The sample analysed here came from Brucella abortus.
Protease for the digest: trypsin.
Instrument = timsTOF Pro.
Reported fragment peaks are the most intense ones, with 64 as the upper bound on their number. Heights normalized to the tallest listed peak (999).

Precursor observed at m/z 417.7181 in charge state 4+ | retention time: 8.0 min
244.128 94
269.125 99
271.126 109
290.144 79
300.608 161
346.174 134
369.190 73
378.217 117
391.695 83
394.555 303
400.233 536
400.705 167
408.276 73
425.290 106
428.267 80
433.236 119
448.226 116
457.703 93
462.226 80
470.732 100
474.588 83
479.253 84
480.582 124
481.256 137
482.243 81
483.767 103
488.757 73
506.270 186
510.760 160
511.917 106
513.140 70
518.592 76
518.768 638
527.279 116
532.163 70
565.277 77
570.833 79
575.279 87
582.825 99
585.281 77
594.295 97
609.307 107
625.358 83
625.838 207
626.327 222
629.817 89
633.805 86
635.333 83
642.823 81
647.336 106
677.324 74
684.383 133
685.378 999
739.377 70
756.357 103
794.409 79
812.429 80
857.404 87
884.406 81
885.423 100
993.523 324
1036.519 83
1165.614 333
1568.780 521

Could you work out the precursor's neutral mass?
First m/z − 1.00728, then × 4: 1666.843 Da.

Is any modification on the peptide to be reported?
Negative.

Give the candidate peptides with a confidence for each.
VEEEKPRDERPQR (99%)

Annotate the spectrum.
| m/z | ion |
|---|---|
| 369.19 | int(PRD) |
| 391.70 | y6-H2O^2 |
| 394.56 | y9^3 |
| 400.23 | y3 |
| 400.71 | y6^2 |
| 480.58 | y11^3 |
| 518.77 | y8-NH3^2 |
| 527.28 | y8^2 |
| 582.83 | y9-NH3^2 |
| 647.34 | y10-NH3^2 |
| 685.38 | y5 |
| 1036.52 | y8-NH3 |
| 1568.78 | y12 |

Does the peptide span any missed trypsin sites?
Count: 1. Location: after R7.